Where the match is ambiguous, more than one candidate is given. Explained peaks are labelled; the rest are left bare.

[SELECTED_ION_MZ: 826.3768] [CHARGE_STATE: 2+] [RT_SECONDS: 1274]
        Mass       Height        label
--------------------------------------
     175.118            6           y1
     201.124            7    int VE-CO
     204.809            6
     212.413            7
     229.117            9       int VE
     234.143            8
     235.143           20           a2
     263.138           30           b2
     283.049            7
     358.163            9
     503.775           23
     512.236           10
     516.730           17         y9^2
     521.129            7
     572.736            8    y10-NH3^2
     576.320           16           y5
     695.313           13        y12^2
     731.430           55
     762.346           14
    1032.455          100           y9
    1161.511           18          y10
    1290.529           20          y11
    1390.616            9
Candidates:
1. YVVEEPEDDADSKR (confidence 0.90)
Calculated monoisotopic mass: 1650.7373 Da
Backbone bonds with an ion: 6 of 13
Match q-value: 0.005
Residues whose order the peaks leave open: Y1-V2, P6-D9, A10-K13

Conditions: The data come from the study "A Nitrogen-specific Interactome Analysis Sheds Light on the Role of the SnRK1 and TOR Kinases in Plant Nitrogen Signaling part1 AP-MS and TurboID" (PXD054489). Sample species: Arabidopsis thaliana. Conditions of this sample: strain: PSB-D cell culture; material: cell suspension culture cells. The enzyme used for digestion was trypsin. Acquisition was done on Q Exactive.